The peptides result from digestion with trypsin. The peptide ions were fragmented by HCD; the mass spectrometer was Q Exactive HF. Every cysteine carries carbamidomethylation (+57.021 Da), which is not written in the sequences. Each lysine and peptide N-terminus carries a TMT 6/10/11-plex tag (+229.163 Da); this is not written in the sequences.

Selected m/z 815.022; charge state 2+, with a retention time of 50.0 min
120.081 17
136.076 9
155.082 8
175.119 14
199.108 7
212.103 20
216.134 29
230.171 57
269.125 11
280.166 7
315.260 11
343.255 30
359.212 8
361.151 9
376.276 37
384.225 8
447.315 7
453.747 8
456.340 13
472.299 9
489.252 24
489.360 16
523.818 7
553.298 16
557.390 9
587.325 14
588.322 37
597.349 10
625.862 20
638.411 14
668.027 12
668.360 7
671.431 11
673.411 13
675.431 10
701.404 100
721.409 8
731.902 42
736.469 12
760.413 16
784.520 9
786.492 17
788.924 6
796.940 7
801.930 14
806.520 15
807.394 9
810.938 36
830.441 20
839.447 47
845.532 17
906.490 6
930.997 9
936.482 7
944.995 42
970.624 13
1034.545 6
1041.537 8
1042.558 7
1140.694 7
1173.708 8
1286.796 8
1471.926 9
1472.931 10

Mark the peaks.
y1 +K at 376.276, y2 +I at 489.360, y4 +GE at 675.431, y6 +GL at 845.532, y9 +TNL at 1173.708, y10 +L at 1286.796, b1 +L at 343.255, b2 +L at 456.340, b3 +T at 557.390, b4 +N at 671.431, b5 +L at 784.520, b9 at 1140.694, a1 at 315.260, parent-NH3 2+ at 806.520, tag ion at 230.171

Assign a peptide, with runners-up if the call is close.
LLTNLGLGEIK [99%]